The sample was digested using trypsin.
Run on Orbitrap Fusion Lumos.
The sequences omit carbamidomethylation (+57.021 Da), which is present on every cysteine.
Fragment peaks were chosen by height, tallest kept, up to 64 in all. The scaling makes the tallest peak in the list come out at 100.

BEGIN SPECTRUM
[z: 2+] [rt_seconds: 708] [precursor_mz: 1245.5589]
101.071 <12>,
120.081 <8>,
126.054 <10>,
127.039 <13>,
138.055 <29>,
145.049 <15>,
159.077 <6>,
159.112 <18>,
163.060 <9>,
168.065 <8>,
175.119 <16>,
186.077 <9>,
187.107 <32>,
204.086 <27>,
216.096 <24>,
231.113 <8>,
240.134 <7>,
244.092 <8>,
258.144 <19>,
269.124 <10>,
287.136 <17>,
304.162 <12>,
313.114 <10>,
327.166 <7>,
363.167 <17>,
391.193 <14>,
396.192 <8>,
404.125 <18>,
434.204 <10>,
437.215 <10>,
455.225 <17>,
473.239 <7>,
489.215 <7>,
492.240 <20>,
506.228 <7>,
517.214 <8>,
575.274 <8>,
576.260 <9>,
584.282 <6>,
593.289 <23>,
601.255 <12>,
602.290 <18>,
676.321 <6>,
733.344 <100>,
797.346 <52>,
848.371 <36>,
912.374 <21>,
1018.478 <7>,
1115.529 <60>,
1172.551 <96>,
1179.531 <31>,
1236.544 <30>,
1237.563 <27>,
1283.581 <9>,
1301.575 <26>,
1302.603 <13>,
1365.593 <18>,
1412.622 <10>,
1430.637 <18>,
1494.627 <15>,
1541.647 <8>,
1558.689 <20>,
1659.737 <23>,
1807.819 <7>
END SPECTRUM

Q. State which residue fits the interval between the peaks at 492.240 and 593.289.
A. The match is threonine (T): gap 101.049, residue mass 101.048.

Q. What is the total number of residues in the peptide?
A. Number of residues: 23.

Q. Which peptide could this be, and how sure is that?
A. SVASQFFTQEEGPGIDGM[+15.9949]TTSER (prob. 99%)

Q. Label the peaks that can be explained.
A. 101.071 [immonium Q], 120.081 [immonium F], 159.112 [a2], 175.119 [y1], 187.107 [b2], 240.134 [b3-H2O], 258.144 [b3], 287.136 [y2-NH3], 304.162 [y2], 327.166 [b4-H2O], 363.167 [SQF internal], 391.193 [y3], 396.192 [FFT internal], 434.204 [ASQF internal], 455.225 [b5-H2O], 473.239 [b5], 492.240 [y4], 506.228 [FTQE internal], 575.274 [y5-H2O], 576.260 [y5-NH3], 593.289 [y5], 602.290 [b6-H2O], 676.321 [y6-CH4SO], 733.344 [y7-CH4SO], 797.346 [y7], 848.371 [y8-CH4SO], 912.374 [y8], 1018.478 [y10-CH4SO], 1115.529 [y11-CH4SO], 1172.551 [y12-CH4SO], 1179.531 [y11], 1236.544 [y12], 1365.593 [y13], 1430.637 [y14-CH4SO], 1494.627 [y14], 1558.689 [y15-CH4SO], 1659.737 [y16-CH4SO]